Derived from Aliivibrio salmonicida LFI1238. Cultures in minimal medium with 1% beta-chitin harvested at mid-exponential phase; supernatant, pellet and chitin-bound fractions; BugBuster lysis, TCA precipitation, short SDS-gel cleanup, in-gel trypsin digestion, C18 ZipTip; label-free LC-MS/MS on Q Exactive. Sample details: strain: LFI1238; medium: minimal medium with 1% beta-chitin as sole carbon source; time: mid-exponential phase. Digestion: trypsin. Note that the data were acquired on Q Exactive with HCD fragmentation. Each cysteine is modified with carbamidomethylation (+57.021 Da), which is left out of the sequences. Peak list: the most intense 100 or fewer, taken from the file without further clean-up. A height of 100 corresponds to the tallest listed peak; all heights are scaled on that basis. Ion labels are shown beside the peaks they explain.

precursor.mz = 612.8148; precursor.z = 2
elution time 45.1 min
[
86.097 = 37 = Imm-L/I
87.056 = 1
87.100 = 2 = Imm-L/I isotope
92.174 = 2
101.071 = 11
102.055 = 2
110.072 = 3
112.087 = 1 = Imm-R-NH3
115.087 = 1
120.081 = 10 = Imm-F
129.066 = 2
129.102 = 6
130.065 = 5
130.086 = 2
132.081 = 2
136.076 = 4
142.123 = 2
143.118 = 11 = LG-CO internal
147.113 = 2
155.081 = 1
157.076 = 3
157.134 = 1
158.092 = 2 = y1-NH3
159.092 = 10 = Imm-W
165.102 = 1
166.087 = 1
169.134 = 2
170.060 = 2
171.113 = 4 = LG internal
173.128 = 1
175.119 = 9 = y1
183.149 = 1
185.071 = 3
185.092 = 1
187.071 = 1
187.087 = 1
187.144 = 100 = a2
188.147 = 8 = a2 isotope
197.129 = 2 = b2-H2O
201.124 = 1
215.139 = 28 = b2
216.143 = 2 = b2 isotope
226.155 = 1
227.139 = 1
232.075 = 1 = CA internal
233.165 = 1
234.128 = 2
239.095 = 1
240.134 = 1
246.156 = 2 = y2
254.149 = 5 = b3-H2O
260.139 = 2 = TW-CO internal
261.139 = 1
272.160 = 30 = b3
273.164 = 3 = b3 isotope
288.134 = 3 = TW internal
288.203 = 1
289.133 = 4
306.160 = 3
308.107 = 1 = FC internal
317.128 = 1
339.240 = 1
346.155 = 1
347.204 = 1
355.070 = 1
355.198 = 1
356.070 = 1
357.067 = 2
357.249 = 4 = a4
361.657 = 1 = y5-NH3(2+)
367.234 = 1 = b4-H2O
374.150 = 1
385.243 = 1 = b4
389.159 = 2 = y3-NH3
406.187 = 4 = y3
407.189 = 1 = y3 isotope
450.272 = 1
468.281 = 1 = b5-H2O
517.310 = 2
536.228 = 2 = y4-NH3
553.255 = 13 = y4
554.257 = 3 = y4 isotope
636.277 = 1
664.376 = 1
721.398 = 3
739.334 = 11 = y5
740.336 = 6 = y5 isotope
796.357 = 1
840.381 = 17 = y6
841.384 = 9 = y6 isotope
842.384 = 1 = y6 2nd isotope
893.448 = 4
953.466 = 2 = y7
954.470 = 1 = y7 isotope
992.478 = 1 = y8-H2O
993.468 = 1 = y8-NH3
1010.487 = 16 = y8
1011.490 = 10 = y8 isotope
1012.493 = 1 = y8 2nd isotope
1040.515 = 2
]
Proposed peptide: TLGLTWFCAR (near certain, 99%)
Mods: only the fixed ones; Theoretical neutral mass: 1223.6121 Da; Bonds covered: 8 of 9; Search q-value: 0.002; Source protein: Exported protein (VSAL_p840_19, B6ESZ0); Protein positions: 92-101; Species: Aliivibrio salmonicida; Precursor neutral mass: 1223.615 Da; Order not fixed by the main ion series: T1-L2